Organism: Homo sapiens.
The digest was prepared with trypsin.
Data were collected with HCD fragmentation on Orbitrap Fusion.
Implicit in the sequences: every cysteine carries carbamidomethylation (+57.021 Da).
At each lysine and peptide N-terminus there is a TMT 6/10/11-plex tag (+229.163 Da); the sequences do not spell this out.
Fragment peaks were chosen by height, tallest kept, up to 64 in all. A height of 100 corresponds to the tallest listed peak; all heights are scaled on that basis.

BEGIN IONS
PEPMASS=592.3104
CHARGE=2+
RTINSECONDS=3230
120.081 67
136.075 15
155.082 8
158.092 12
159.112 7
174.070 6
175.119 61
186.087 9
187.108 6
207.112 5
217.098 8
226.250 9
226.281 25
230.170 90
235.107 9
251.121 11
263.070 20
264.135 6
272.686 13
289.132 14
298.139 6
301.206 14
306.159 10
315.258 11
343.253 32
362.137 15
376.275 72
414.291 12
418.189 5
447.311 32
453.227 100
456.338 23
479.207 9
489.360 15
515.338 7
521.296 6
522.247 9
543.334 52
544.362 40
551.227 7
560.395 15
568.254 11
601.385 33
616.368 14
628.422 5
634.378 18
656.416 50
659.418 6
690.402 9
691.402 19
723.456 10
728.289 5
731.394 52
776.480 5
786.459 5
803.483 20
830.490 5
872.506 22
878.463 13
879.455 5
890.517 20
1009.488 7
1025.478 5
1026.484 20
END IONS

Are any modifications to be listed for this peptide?
Yes: deamidation on N4.

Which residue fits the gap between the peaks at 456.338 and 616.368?
A gap of 160.030 fits cysteine (C) with carbamidomethylation, residue mass 160.031.

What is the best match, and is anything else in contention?
1. LLCN[+0.9840]FMR	secure, 99%

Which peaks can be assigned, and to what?
120.081 [immonium F]; 158.092 [y1-NH3]; 175.119 [y1]; 230.170 [intact tag]; 289.132 [y2-NH3]; 306.159 [y2]; 315.258 [a1]; 343.253 [b1]; 453.227 [y3]; 456.338 [b2]; 551.227 [y4-NH3]; 568.254 [y4]; 616.368 [b3]; 728.289 [y5]; 731.394 [b4]; 878.463 [b5]

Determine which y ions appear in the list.
y1, y2, y3, y4 and y5.